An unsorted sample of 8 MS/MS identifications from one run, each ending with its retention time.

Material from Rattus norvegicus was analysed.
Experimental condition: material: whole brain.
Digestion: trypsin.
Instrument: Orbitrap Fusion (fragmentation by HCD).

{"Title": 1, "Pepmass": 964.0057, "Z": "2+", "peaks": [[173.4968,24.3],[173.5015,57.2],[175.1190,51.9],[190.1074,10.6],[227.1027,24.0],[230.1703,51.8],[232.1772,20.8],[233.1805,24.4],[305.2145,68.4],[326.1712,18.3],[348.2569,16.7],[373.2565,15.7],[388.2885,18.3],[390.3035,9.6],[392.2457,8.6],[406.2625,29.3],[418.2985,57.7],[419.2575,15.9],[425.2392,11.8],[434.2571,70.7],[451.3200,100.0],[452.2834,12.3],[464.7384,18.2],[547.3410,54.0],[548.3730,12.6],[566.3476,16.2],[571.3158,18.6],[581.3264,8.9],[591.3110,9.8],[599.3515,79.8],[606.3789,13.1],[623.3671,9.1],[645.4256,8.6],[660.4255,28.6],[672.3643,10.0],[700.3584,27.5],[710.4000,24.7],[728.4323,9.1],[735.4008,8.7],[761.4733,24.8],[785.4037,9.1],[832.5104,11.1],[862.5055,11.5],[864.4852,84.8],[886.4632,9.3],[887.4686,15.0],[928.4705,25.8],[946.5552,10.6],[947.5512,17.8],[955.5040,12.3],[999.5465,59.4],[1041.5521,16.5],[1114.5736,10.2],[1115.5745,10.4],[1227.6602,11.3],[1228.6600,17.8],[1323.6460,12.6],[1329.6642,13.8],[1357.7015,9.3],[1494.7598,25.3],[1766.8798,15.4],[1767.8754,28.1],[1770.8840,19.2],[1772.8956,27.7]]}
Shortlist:
1) [+304.2071]-EHELDLASEPEVVR (prob. 0.99)
Peak labels: y1 175.1190, y3 373.2565, y5 599.3515, y8 886.4632, y9 999.5465, y10 1114.5736, y11 1227.6602, b1 434.2571, b2 571.3158, b3 700.3584, b5 928.4705, b6 1041.5521, b8-18^2 591.3110, a1 406.2625, a3 672.3643, prec-17^2 955.5040, int(PEV) 326.1712, int(PEVV) 425.2392, intact tag 305.2145, y10 isotope 1115.5745
RT (min): 40.4

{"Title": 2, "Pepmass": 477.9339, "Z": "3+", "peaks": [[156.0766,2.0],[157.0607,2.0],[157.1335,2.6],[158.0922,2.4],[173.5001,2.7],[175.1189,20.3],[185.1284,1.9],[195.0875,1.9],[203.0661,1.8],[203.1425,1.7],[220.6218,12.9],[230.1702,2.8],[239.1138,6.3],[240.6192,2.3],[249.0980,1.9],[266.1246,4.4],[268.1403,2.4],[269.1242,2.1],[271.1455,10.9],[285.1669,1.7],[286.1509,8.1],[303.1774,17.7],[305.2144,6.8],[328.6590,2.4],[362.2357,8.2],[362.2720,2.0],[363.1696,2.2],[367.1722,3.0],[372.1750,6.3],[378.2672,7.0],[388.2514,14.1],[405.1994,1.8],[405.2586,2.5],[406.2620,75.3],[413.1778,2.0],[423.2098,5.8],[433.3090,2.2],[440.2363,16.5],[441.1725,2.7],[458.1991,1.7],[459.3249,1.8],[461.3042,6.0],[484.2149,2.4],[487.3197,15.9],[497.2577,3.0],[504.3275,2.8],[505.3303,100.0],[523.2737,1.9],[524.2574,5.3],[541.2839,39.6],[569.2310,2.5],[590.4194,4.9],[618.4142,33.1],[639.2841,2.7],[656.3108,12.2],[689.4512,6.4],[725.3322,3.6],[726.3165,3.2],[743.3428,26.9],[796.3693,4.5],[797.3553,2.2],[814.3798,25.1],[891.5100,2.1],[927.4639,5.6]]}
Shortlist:
1) [+304.2071]-TVLASDTHQR (prob. 0.99)
Peak labels: y1 175.1189, y2 303.1774, y3 440.2363, y3^2 220.6218, y4 541.2839, y4^2 271.1455, y5 656.3108, y5^2 328.6590, y6 743.3428, y6^2 372.1750, y7 814.3798, y8 927.4639, b1 406.2620, b2 505.3303, b3 618.4142, b4 689.4512, b6 891.5100, y1-17 158.0922, y2-18 285.1669, y2-17 286.1509, y3-17 423.2098, y4-18 523.2737, y4-17 524.2574, y5-17 639.2841, y6-18 725.3322, y6-17 726.3165, y6-18^2 363.1696, y7-18 796.3693, y7-17 797.3553, b2-18 487.3197, a1 378.2672, a3 590.4194, int(LA-28) 157.1335, int(LA) 185.1284, int(SD) 203.0661, int(TH) 239.1138, int(HQ) 266.1246, int(THQ) 367.1722, int(SDTH) 441.1725, intact tag 305.2144
RT (min): 15.6

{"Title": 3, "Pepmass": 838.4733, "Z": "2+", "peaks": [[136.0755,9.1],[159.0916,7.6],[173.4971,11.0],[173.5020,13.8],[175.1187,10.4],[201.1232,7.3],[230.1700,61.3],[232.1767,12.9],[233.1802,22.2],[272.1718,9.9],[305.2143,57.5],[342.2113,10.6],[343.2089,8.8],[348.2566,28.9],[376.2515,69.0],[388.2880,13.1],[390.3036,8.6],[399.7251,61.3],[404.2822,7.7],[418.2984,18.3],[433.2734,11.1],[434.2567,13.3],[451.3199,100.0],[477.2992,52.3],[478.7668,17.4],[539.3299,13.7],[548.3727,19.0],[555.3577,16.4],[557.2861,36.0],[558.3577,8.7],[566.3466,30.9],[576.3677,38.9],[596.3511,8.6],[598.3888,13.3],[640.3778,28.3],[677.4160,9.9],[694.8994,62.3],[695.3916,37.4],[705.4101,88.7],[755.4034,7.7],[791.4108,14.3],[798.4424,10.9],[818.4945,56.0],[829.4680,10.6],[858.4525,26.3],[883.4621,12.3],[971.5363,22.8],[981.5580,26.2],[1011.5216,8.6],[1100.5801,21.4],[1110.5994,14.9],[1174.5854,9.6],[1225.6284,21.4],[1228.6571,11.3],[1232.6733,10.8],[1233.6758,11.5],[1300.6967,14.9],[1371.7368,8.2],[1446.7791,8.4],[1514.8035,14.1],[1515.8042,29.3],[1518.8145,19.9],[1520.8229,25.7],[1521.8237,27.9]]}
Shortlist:
1) [+304.2071]-ATVELYEDK[+304.2071] (prob. 0.99)
Peak labels: y1 451.3199, y2 566.3466, y3 695.3916, y4 858.4525, y5 971.5363, y6 1100.5801, y8 1300.6967, b1 376.2515, b2 477.2992, b3 576.3677, b4 705.4101, b5 818.4945, b6 981.5580, b7 1110.5994, b8 1225.6284, b3-18 558.3577, a1 348.2566, a3 548.3727, a4 677.4160, prec-18^2 829.4680, int(TV) 201.1232, imm(Y) 136.0755, intact tag 305.2143
RT (min): 47.2

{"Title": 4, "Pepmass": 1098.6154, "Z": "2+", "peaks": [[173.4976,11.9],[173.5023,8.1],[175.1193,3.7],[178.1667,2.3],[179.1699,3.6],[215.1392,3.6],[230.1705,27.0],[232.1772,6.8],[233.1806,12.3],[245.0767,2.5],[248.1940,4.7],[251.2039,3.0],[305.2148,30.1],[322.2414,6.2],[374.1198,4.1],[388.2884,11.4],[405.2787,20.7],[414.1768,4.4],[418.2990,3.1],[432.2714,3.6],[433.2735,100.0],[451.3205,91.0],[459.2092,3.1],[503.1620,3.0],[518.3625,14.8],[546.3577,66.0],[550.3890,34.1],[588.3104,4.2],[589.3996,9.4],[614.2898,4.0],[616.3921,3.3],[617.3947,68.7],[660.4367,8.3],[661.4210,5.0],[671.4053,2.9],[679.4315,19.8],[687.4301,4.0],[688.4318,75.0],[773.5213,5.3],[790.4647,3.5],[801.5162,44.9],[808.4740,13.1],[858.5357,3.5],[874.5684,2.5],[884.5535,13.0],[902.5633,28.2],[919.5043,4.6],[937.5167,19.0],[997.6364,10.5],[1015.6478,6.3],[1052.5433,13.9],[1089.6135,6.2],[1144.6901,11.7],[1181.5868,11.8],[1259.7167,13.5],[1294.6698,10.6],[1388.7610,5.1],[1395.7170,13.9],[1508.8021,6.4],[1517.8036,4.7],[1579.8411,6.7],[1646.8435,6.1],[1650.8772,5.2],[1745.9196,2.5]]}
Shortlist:
1) [+304.2071]-QLAALTLEDEEEVK[+304.2071] (prob. 0.99)
Peak labels: y1 451.3205, y2 550.3890, y3 679.4315, y4 808.4740, y5 937.5167, y6 1052.5433, y7 1181.5868, y8 1294.6698, y9 1395.7170, y10 1508.8021, y11 1579.8411, y12 1650.8772, b1 433.2735, b2 546.3577, b3 617.3947, b4 688.4318, b5 801.5162, b6 902.5633, b7 1015.6478, b8 1144.6901, b9 1259.7167, b10 1388.7610, b11 1517.8036, b12 1646.8435, b13 1745.9196, y3-18 661.4210, y4-18 790.4647, y5-18 919.5043, b4-17 671.4053, b6-18 884.5535, b7-18 997.6364, a1 405.2787, a2 518.3625, a3 589.3996, a4 660.4367, a5 773.5213, a6 874.5684, prec-18^2 1089.6135, int(LT) 215.1392, int(ED) 245.0767, int(EDE) 374.1198, int(TLED) 459.2092, int(EDEE) 503.1620, intact tag 305.2148
RT (min): 72.4

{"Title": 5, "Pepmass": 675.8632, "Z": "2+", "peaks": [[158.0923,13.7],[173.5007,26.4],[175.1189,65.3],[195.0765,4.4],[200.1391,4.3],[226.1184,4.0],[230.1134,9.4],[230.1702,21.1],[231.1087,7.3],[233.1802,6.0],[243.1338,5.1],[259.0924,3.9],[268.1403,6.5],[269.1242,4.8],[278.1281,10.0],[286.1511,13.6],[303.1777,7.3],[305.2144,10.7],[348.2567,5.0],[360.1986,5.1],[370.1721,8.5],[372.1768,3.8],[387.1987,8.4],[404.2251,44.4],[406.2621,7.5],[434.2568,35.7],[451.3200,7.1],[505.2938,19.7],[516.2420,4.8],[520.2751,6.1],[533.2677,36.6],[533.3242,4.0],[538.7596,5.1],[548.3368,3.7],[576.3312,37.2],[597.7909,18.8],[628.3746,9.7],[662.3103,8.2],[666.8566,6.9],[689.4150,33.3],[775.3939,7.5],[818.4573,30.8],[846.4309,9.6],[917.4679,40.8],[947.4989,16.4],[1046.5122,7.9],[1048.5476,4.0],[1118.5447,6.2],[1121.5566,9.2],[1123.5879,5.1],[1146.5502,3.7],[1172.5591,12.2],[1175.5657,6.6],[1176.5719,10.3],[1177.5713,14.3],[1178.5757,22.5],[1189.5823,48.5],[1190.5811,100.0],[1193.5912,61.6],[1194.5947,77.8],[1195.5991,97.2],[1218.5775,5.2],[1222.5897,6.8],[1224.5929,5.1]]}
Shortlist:
1) [+304.2071]-EAALEETQR (prob. 0.99)
Peak labels: y1 175.1189, y2 303.1777, y3 404.2251, y4 533.2677, y5 662.3103, y6 775.3939, y7 846.4309, y8 917.4679, b1 434.2568, b2 505.2938, b3 576.3312, b4 689.4150, b5 818.4573, b6 947.4989, b7 1048.5476, y1-17 158.0923, y2-17 286.1511, y3-17 387.1987, y4-17 516.2420, a1 406.2621, a3 548.3368, prec-18^2 666.8566, int(LEE) 372.1768, intact tag 305.2144
RT (min): 18.9

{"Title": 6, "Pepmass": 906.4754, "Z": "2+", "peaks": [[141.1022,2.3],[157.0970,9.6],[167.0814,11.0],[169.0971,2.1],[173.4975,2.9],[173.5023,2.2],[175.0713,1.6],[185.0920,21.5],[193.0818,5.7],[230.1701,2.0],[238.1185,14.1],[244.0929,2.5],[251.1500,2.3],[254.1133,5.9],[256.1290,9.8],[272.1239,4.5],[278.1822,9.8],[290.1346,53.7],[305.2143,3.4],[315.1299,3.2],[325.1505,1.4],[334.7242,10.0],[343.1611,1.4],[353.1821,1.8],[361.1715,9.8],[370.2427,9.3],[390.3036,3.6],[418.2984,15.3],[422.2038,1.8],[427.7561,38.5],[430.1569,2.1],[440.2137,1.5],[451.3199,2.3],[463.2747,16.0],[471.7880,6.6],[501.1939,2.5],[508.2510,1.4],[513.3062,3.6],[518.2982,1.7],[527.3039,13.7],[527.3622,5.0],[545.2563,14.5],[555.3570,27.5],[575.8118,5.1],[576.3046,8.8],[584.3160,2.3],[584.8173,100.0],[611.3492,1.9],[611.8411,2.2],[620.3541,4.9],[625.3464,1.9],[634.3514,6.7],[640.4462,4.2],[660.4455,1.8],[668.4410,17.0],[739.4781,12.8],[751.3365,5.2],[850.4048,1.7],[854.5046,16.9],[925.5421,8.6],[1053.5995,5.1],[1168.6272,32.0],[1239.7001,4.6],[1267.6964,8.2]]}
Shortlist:
1) [+304.2071]-LHLADAQDVPSAPSS (prob. 0.99)
Peak labels: y2 193.0818, y3 290.1346, y4 361.1715, y6 545.2563, b1 418.2984, b2 555.3570, b3 668.4410, b4 739.4781, b5 854.5046, b6 925.5421, b7 1053.5995, b7^2 527.3039, b8 1168.6272, b8^2 584.8173, b9 1267.6964, b9^2 634.3514, y2-18 175.0713, y3-18 272.1239, y4-18 343.1611, b7-18^2 518.2982, b8-18^2 575.8118, b8-17^2 576.3046, b9-18^2 625.3464, a1 390.3036, a2 527.3622, a3 640.4462, a9 1239.7001, int(AP-28) 141.1022, int(PS-28) 157.0970, int(PS-18) 167.0814, int(AP) 169.0971, int(PS) 185.0920, int(PSA-18) 238.1185, int(QD) 244.0929, int(HL) 251.1500, int(PSA) 256.1290, int(DAQ) 315.1299, int(PSAP) 353.1821, int(DAQD) 430.1569, int(QDVP) 440.2137, intact tag 305.2143
RT (min): 44.9

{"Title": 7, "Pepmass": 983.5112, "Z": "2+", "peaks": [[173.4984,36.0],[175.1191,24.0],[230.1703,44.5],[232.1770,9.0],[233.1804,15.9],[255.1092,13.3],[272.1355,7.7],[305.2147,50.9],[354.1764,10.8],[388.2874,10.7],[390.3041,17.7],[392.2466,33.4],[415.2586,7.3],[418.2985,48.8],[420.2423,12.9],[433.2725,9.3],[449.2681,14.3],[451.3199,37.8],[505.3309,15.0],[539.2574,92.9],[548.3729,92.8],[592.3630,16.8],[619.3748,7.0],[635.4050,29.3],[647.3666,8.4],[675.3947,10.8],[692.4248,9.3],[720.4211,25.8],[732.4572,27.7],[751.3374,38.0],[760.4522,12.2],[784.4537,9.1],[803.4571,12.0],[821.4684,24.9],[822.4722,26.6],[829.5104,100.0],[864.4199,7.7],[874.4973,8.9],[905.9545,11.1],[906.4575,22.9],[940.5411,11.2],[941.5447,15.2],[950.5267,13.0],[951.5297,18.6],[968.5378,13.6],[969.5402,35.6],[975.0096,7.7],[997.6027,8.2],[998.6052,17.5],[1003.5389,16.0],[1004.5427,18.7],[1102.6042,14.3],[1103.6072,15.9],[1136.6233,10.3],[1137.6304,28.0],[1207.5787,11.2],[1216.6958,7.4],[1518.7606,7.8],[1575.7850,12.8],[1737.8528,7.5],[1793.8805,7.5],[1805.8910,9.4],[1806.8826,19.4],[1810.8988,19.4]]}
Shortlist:
1) [+304.2071]-SGPTLNEVIPDSYNR (prob. 0.99)
Peak labels: y1 175.1191, y4 539.2574, y6 751.3374, y7 864.4199, b1 392.2466, b2 449.2681, b4 647.3666, b5 760.4522, b6 874.4973, b7 1003.5389, b8 1102.6042, y2-17 272.1355, a4 619.3748, prec-17^2 975.0096, intact tag 305.2147, b7 isotope 1004.5427, b8 isotope 1103.6072
Probable co-eluting peptide: [+304.2071]-ISSQTFPAPPSPK[+304.2071], 2+, precursor 983.07. Ions: y1 451.3199, b2 505.3309, y2 548.3729, b3 592.3630, y3 635.4050, b4 720.4211, y4 732.4572, b5 821.4684, y5 829.5104, b6 968.5378, y7 997.6027, b8 1136.6233
RT (min): 55.3

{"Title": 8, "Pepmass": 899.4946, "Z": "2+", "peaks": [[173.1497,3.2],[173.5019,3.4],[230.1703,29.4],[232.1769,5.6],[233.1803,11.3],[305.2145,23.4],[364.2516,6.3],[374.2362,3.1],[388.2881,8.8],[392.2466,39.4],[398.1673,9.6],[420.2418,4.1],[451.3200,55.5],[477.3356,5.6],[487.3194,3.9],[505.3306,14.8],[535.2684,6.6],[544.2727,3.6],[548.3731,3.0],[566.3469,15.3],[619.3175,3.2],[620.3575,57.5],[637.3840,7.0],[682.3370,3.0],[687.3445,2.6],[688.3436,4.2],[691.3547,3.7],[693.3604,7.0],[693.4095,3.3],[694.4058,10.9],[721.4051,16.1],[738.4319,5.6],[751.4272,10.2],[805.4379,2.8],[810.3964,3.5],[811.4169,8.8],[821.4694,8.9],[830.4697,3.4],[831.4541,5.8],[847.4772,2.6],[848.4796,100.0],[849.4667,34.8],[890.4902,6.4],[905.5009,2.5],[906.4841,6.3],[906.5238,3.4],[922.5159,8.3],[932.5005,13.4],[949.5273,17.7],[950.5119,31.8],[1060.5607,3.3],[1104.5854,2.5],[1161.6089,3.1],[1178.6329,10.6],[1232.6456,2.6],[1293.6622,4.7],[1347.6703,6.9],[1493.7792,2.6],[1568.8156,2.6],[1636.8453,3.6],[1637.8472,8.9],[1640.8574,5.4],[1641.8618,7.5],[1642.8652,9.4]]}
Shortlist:
1) [+304.2071]-SIDTQTPGGADK[+304.2071] (prob. 0.99)
Peak labels: y1 451.3200, y2 566.3469, y3 637.3840, y4 694.4058, y5 751.4272, y6 848.4796, y7 949.5273, y9 1178.6329, y10 1293.6622, b1 392.2466, b2 505.3306, b3 620.3575, b4 721.4051, b5 849.4667, b6 950.5119, b8 1104.5854, b9 1161.6089, b10 1232.6456, b11 1347.6703, y6-18 830.4697, y8-17 1060.5607, b2-18 487.3194, b5-18 831.4541, b6-18 932.5005, a1 364.2516, a2 477.3356, a4 693.4095, a5 821.4694, a6 922.5159, prec-18^2 890.4902, int(PGGAD) 398.1673, intact tag 305.2145
RT (min): 25.2